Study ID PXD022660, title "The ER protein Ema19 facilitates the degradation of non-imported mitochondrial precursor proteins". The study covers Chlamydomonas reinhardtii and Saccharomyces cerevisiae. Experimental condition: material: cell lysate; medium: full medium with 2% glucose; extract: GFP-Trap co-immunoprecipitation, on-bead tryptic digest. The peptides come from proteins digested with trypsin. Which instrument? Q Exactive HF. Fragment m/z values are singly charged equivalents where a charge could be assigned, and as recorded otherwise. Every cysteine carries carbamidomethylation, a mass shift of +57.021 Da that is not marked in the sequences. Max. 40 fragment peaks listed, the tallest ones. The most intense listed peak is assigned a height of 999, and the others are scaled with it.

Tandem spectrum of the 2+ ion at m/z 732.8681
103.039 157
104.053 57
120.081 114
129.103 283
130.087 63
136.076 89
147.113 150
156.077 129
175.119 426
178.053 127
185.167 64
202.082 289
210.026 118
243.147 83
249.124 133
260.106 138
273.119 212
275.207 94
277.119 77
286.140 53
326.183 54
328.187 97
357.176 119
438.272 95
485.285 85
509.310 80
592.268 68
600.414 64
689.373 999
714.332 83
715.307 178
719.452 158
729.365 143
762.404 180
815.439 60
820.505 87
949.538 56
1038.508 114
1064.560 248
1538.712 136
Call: SNAQDETPIAYKK
Certainty: near certain, 99%
Alternative assignments: n/a
Chemical formula: C63H101N17O23 | Theoretical neutral mass: 1463.7256 Da | Precursor error: -2.7 ppm | Protein: GTPase-activating protein BEM2/IPL2 (BEM2, P39960) | Residues: 141-153 | Protein's organism: Saccharomyces cerevisiae | Measured neutral mass: 1463.722 Da | Order taken from the database: S1-N2, P8-I9
Interpreted peaks: 129.103 y1-H2O, 130.087 y1-NH3, 136.076 Imm-Y, 147.113 y1, 202.082 b2, 273.119 b3, 275.207 y2, 438.272 y3, 509.310 y4, 719.452 y6, 820.505 y7, 949.538 y8, 1064.560 y9